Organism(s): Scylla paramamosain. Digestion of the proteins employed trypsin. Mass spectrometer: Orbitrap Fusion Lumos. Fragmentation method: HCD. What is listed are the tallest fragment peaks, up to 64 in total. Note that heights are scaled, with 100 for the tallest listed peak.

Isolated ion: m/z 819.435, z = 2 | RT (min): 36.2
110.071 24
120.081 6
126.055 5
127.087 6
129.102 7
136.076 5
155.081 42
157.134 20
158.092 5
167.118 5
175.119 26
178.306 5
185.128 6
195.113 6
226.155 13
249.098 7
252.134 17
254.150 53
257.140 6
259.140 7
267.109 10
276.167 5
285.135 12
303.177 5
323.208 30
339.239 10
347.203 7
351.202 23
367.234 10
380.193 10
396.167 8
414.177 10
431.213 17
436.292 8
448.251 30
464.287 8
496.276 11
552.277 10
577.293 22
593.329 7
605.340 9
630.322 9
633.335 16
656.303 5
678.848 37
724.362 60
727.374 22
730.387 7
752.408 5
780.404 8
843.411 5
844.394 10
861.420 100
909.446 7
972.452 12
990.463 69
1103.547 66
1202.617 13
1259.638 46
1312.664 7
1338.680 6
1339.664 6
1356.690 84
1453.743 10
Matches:
- ALPPGVLEHFETATR (prob. 99%)
Modified residues: none
Calculated monoisotopic mass: 1636.8573 Da
Explained intensity: 88%
Cleavages seen: 13 of 14
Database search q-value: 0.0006
Neutral mass: 1636.855 Da
Termini: one end was not made by the enzyme
Residues the ladder does not order: A1-L2
Assigned peaks:
110.071 → imm(H)
120.081 → imm(F)
127.087 → int. PG-CO
155.081 → int. PG
157.134 → a2
158.092 → y1-NH3
167.118 → b2-H2O
175.119 → y1
185.128 → b2
195.113 → int. PP
249.098 → int. EH-H2O
252.134 → int. PPG
254.150 → int. PGV
257.140 → int. HF-CO
259.140 → y2-NH3
267.109 → int. EH
276.167 → y2
285.135 → int. HF
347.203 → y3
351.202 → int. PPGV
367.234 → int. PGVL
380.193 → int. LEH
396.167 → int. EHF-H2O
414.177 → int. EHF
431.213 → y7 2+
448.251 → y4
464.287 → int. PPGVL
496.276 → int. PGVLE
552.277 → y9 2+
577.293 → y5
593.329 → int. PPGVLE
630.322 → y11 2+
633.335 → int. PGVLEH
678.848 → y12 2+
724.362 → y6
727.374 → y13 2+
843.411 → y7-H2O
844.394 → y7-NH3
861.420 → y7
972.452 → y8-H2O
990.463 → y8
1103.547 → y9
1202.617 → y10
1259.638 → y11
1338.680 → y12-H2O
1339.664 → y12-NH3
1356.690 → y12
1453.743 → y13